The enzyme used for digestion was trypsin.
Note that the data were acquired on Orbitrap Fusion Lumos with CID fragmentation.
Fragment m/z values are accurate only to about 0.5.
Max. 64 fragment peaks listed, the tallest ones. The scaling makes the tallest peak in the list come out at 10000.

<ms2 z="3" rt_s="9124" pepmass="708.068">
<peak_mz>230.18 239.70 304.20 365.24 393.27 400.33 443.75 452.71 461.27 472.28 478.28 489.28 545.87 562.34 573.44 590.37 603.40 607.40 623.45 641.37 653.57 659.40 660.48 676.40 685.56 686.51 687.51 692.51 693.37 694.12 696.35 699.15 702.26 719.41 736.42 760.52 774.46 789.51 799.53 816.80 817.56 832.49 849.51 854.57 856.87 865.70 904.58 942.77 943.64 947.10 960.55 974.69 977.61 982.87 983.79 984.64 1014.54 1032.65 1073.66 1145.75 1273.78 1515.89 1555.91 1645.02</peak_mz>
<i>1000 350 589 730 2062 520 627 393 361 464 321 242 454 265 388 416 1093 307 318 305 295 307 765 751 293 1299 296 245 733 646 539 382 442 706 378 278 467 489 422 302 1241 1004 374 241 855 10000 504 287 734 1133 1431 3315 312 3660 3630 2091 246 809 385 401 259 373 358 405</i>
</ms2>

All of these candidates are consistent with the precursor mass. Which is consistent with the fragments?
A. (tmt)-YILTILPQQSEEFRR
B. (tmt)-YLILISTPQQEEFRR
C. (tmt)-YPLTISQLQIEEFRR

C, peptide (tmt)-YPLTISQLQIEEFRR.

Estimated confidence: firm
Identified fragments: 865.70: y14(2+), 974.69: b14(2+), 393.27: b1, 960.55: y7-17, 686.51: b4-18, 817.56: b5, 603.40: b3, 832.49: y6-17, 856.87: y14-18(2+) or y14-17(2+), 1032.65: b7, 365.24: a1, 719.41: y5-17, 304.20: y4(2+), 904.58: b6, 472.28: b2-18, 545.87: y8(2+), 702.26: parent-18(3+), 799.53: b5-18, 590.37: y4-17, 1645.02: b12, 1145.75: b8, 573.44: b8(2+), 1073.66: y8-17, 736.42: y5, 849.51: y6, 1515.89: b11, 461.27: y3-17, 239.70: y3(2+), 478.28: y3, 977.61: y7, 607.40: y4, 687.51: b4-18 M+1, 653.57: y10(2+), 760.52: y12(2+), 1273.78: b9, 489.28: y7(2+)